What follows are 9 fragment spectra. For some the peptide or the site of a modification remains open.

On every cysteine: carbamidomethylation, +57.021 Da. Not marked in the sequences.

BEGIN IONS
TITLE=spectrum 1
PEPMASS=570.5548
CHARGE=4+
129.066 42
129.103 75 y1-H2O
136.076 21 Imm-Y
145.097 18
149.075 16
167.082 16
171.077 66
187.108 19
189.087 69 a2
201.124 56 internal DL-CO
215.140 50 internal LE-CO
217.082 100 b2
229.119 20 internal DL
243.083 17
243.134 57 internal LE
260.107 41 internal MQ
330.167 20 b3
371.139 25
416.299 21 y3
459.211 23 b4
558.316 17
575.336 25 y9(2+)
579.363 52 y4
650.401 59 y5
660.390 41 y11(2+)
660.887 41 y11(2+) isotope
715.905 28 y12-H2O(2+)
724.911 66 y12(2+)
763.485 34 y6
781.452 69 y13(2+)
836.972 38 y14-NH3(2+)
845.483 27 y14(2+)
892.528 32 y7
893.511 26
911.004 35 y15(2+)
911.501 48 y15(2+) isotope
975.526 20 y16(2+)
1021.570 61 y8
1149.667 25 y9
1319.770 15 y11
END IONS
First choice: TDLEMQIEGLKEELAYLRK
Probability: 0.99

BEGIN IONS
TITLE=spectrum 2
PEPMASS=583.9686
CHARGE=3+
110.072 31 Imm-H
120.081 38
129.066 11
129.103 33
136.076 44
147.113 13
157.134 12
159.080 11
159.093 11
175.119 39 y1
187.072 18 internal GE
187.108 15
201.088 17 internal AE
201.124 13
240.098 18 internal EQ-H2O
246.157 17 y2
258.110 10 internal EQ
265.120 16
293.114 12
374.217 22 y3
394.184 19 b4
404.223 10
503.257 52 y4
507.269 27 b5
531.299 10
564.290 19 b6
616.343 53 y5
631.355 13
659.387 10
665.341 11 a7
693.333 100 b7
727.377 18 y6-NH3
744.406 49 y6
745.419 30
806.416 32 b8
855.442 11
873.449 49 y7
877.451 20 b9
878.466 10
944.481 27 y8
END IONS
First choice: HGQALGELAEQLEQAR
Probability: 0.99

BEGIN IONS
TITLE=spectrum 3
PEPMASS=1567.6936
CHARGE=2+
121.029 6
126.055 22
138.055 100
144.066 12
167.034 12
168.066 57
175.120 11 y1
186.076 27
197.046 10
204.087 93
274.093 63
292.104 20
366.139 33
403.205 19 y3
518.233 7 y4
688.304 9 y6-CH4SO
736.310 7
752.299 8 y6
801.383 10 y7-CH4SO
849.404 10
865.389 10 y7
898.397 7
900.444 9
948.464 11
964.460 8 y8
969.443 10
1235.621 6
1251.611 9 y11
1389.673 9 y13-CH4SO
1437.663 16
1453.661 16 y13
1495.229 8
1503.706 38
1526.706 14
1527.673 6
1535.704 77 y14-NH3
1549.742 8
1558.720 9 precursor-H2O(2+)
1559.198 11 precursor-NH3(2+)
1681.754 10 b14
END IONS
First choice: M[Oxidation]FFDAELSQMQTHVSDTSVVLSM[Oxidation]DNNR
Probability: 0.50
Alternatives: MFFDAELSQM[Oxidation]QTHVSDTSVVLSM[Oxidation]DNNR (confidence 0.40); another sequence or form (confidence 0.10)

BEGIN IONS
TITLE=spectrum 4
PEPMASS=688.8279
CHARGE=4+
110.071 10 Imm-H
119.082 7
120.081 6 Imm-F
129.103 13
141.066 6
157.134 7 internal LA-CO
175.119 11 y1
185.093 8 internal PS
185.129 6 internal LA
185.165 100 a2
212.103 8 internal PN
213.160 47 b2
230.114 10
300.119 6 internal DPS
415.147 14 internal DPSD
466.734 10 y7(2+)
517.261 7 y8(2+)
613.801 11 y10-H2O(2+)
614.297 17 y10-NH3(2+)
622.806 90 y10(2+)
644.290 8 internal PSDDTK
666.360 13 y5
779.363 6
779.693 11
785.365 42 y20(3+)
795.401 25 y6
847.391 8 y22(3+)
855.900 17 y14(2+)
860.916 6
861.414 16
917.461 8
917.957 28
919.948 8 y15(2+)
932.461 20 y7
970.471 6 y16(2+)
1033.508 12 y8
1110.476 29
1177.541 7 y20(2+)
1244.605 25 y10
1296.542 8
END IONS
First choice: VLADPSDDTKGFFDPNTHENLTYR
Probability: 0.90

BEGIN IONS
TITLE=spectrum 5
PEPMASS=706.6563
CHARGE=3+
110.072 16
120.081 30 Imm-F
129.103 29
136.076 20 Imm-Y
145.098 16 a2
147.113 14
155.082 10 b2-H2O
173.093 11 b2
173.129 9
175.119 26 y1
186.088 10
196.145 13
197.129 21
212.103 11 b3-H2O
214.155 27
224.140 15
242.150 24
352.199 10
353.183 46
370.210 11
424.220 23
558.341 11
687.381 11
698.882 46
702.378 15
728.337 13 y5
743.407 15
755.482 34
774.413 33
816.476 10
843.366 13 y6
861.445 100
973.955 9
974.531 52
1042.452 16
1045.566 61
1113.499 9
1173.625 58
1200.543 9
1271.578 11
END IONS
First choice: ATGFDGGNKADQLDYENFR
Probability: 0.60
Alternatives: another sequence or form (confidence 0.40)

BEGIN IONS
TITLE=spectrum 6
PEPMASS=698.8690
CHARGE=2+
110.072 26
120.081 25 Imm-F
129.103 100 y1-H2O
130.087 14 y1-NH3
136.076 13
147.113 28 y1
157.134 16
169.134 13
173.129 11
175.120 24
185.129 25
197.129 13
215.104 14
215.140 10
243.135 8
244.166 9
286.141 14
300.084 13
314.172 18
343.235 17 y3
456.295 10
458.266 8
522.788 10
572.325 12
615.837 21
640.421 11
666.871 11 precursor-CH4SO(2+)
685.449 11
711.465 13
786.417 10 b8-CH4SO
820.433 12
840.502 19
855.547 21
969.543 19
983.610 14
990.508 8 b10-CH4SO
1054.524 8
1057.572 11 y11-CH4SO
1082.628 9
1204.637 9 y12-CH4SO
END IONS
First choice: KFGEAIGM[Oxidation]GFPVK
Probability: 0.60
Alternatives: another sequence or form (confidence 0.40)

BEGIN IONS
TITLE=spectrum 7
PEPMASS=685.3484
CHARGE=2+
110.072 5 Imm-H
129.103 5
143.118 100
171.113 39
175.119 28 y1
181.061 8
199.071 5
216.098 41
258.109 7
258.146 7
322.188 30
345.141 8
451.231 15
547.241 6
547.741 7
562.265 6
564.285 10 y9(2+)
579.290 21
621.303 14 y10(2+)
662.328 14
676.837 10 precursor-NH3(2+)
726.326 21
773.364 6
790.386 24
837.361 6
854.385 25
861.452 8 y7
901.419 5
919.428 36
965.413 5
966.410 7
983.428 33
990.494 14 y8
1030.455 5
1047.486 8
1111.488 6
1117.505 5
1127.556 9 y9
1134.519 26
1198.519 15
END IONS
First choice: KNHEEEMLALR
Probability: 0.99

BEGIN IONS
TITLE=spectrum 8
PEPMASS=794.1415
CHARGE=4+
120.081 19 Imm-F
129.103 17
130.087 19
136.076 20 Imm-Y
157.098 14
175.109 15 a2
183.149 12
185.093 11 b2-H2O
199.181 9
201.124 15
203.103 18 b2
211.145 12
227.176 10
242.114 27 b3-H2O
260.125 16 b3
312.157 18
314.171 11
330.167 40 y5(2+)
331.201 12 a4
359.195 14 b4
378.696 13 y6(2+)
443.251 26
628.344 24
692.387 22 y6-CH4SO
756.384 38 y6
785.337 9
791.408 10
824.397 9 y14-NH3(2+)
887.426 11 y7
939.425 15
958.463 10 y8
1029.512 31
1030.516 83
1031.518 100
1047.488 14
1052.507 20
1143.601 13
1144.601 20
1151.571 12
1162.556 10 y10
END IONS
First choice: TTGVVLDSGDGVTHAVPIYEGFAMPHSIM[Oxidation]R
Probability: 0.90

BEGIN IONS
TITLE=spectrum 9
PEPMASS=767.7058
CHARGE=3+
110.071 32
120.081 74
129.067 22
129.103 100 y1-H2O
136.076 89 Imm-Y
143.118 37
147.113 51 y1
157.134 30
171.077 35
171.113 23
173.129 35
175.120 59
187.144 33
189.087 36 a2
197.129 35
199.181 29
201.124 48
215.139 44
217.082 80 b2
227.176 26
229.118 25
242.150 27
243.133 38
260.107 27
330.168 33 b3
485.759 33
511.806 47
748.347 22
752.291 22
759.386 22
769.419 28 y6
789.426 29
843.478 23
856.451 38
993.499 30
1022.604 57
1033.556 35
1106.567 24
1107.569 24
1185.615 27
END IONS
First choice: TDLEMQIESLNEELAYM[Oxidation]KK
Probability: 0.40
Alternatives: TDLEM[Oxidation]QIESLNEELAYMKK (confidence 0.15); another sequence or form (confidence 0.45)

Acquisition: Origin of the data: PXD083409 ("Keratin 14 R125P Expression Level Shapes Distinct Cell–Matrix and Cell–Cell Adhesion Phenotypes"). The origin of the sample is Homo sapiens. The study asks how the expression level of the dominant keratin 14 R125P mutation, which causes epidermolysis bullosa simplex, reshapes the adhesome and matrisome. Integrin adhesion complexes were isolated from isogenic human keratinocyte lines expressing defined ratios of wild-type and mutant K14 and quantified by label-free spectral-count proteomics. Sample details: material: integrin adhesion complexes from keratinocytes; time: 72 h culture; extract: DTBP-crosslinked integrin adhesion complex isolation, in-gel trypsin digestion. Protease for the digest: trypsin. For these measurements the instrument was Q Exactive HF.